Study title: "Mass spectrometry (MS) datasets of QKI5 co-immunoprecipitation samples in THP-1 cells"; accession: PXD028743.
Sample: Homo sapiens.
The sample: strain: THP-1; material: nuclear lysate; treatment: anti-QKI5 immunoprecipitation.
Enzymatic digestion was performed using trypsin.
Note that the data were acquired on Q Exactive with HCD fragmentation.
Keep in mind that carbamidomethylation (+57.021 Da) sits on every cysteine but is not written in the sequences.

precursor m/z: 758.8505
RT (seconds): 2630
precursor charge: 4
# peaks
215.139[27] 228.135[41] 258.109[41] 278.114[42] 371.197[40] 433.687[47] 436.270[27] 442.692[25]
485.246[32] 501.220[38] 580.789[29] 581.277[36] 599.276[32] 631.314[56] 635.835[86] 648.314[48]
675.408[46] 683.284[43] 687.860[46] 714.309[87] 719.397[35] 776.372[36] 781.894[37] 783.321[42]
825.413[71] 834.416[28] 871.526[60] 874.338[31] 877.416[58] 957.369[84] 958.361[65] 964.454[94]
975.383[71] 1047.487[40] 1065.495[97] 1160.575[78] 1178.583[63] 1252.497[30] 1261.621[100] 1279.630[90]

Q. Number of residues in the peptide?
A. Length: 27 residues.

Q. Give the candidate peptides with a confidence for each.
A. TPQNSADCTYNLSSTLTLTSTQYNSHK - very likely

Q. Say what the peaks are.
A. {"y3 +SHK": 371.197, "y4 +N": 485.246, "y5 +Y": 648.314, "y6 +Q": 776.372, "y7 +T": 877.416, "y8 +S": 964.454, "y9 +T": 1065.495, "y10 +L": 1178.583, "y11 +T": 1279.630, "y15²⁺": 834.416, "b6": 599.276, "b7 +D": 714.309, "b8 +C": 874.338, "b9 +T": 975.383, "b11 +YN": 1252.497, "y9-H2O": 1047.487, "y10-H2O": 1160.575, "y10-H2O²⁺": 580.789, "y11-H2O": 1261.621, "y11-H2O²⁺": 631.314, "y12-H2O²⁺": 687.860, "y14-H2O²⁺": 781.894, "y15-H2O²⁺": 825.413, "b6-H2O": 581.277, "b9-H2O": 957.369, "b9-NH3": 958.361, "TL internal": 215.139, "NL internal": 228.135, "YN internal": 278.114}

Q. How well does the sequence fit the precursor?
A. Expected m/z 758.8530; deviation -3.3 ppm.

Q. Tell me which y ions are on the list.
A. y3, y4, y5, y6, y7, y8, y9, y10, y11 and y15.